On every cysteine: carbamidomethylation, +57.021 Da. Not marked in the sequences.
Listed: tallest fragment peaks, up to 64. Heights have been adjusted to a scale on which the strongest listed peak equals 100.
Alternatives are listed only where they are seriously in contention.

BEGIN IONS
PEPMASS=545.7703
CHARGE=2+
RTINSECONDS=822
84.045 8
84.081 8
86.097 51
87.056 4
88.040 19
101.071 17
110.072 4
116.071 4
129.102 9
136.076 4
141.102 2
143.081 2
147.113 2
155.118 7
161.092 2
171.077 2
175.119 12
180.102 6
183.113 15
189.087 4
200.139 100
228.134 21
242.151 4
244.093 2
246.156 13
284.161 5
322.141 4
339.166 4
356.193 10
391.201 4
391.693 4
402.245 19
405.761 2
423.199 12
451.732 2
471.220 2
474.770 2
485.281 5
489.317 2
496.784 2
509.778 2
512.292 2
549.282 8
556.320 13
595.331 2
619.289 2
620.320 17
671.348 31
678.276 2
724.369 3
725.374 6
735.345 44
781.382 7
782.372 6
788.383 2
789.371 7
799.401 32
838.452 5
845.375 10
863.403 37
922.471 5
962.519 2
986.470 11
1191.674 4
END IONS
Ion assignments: immonium Q-NH3 84.045, immonium L/I 86.097, a_1 87.056, immonium D 88.040, immonium Q 101.071, y_1 175.119, a_2 200.139, b_2 228.134, internal LQ 242.151, internal QD 244.093, y_2 246.156, b_3-NH3 339.166, b_3 356.193, y_4 402.245, y_8-H2O++ 423.199, b_4 471.220, y_5-CH4SO 485.281, y_5 549.282, y_6-CH4SO 556.320, y_6 620.320, y_7-CH4SO 671.348, y_7 735.345, b_8-CH4SO 781.382, y_8-CH4SO 799.401, b_8 845.375, y_8 863.403
Putative peptide: NLQDAM(+15.99)GVAR
How sure: very strong, 99%
Molecular formula: C43H75N15O16S | Bonds covered: 7 of 9 | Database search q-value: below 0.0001 | Protein: T-complex protein 1 subunit gamma (SMACR_02519, A0A8S8ZL63) | Protein's organism: Sordaria macrospora | Neutral mass: 1089.526 Da | Order not fixed by the main ion series: N1-L2, G7-V8

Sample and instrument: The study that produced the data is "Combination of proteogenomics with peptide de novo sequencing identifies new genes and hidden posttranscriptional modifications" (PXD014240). The material is from Sordaria macrospora. Recorded for this sample: strain: R19027 (wild type); genotype: wild type; genome: PRJNA391581; material: mycelium; time: 7 days; medium: BMM liquid medium; method: trypsin digestion, pH 8. Enzyme: trypsin.